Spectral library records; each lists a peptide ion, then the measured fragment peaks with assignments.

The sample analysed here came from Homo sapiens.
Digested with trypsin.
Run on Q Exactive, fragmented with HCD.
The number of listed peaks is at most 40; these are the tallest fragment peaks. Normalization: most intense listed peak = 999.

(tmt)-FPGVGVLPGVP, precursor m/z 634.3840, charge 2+
120.081;62 [imm. F]
136.076;16
155.082;696 [PG internal]
159.092;18
183.149;32 [LP-CO internal]
211.145;47 [LP internal]
215.140;57 [y2]
226.156;256
230.171;322 [tag ion]
248.181;48
254.150;348 [y3-H2O]
268.166;73 [LPG internal]
311.172;70 [PGVG internal]
315.261;14
315.695;14
339.240;52
343.254;16
344.205;42
349.245;136 [a1]
369.214;60 [y4]
376.276;85
377.239;545 [b1]
382.246;53
410.241;88 [PGVGV internal]
474.292;14 [b2]
495.330;34
518.314;16
523.325;48 [PGVGVL internal]
531.313;134 [b3]
589.368;15
602.387;93 [a4]
630.383;183 [b4]
686.402;41
687.404;999 [b5]
758.478;347 [a6]
785.473;44
786.473;912 [b6]
871.565;65 [a7]
899.558;359 [b7]
1053.634;89 [b9]
Chance of being right: 99%

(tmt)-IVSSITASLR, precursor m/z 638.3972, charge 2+
120.081;328
136.076;173
158.092;137 [y1-NH3]
159.091;79
173.128;91
175.119;536 [y1]
188.160;82
228.134;86
230.170;999 [tag ion]
248.181;620
271.176;124 [y2-NH3]
315.259;249 [a1]
343.254;374 [b1]
355.221;88
365.239;83
376.276;225
420.758;129
426.732;853
434.755;98
442.322;127 [b2]
529.352;114 [b3]
532.281;140
573.340;84
598.377;84 [b4-H2O]
616.387;282 [b4]
647.429;88
729.471;172 [b5]
791.477;81
812.509;99 [b6-H2O]
830.519;137 [b6]
834.468;233 [y8]
852.456;207
892.526;95
933.536;394 [y9]
988.591;90 [b8]
1046.621;125
1117.658;117
1118.657;262
1119.656;347
1120.665;413
Chance of being right: 99%

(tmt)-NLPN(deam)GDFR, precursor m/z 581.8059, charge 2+
120.081;119 [imm. F]
136.076;91
158.092;91 [y1-NH3]
173.150;44
175.119;210 [y1]
176.160;39
188.160;46
190.098;70
230.170;589 [tag ion]
248.181;151
301.244;64
305.161;113 [y2-NH3]
316.218;91 [a1]
322.188;999 [y2]
329.239;71
344.213;437 [b1]
376.276;170
385.135;66 [PN(deam)GD internal]
414.291;53
429.303;175 [a2]
430.284;57
444.303;42
457.298;302 [b2]
473.328;113
487.307;47
494.236;205 [y4]
515.340;52
515.377;49
543.371;44
549.868;277
556.365;48
609.262;59 [y5]
626.408;37
669.376;119 [b4]
706.314;74 [y6]
743.450;68
770.497;45
841.426;146 [b6]
944.610;38
1007.488;41
Chance of being right: 99%